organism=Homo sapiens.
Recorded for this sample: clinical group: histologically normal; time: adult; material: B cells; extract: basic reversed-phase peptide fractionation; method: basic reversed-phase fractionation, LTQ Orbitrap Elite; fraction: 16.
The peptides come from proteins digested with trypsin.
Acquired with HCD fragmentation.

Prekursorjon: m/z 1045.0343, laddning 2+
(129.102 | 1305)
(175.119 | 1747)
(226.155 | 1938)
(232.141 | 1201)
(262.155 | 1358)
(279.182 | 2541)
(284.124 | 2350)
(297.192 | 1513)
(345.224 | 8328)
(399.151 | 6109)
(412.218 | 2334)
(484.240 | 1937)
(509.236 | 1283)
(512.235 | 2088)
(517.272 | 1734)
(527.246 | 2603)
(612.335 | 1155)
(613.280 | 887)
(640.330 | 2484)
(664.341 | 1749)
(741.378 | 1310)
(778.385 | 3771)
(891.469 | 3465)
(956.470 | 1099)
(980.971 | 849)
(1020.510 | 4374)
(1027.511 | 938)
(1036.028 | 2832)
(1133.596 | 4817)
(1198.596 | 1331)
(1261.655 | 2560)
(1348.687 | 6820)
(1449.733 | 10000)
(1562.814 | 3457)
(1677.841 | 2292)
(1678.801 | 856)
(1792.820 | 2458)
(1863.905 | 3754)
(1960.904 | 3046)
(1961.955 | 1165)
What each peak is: 175.119 is y1 +R | 232.141 is y2 +G | 345.224 is y3 +L | 517.272 is y5 +GD | 664.341 is y6 +F | 778.385 is y7 +N | 891.469 is y8 +I | 1020.510 is y9 +E | 1133.596 is y10 +L | 1261.655 is y11 +Q | 1348.687 is y12 +S | 1449.733 is y13 +T | 1562.814 is y14 +I | 1677.841 is y15 +D | 1863.905 is y17 +AN[+0.9840] | 226.155 is b2 +KP | 297.192 is b3 +A | 412.218 is b4 +N[+0.9840] | 527.246 is b5 +D | 640.330 is b6 +I | 741.378 is b7 +T | 956.470 is b9 +SQ | 1198.596 is b11 +LE | 279.182 is b3-H2O | 509.236 is b5-H2O | 612.335 is a6 | 1036.028 is parent-H2O²⁺ | 284.124 is int PAN[+0.9840] | 399.151 is int PAN[+0.9840]D | 512.235 is int PAN[+0.9840]DI | 613.280 is int PAN[+0.9840]DIT
First choice: KPAN[+0.9840]DITSQLEINFGDLGR - very high, 99%
Modified residues: deamidation on N4 | Chemical formula: C90H145N25O32 | Calculated monoisotopic mass: 2088.0487 Da | Precursor mass error: +2.5 ppm | Intensity explained: 87% | Bond coverage: 16 of 18 | Protein match: SERPINE1 mRNA-binding protein 1 (SERBP1, Q8NC51) | Location: 346-364 | Protein's organism: Homo sapiens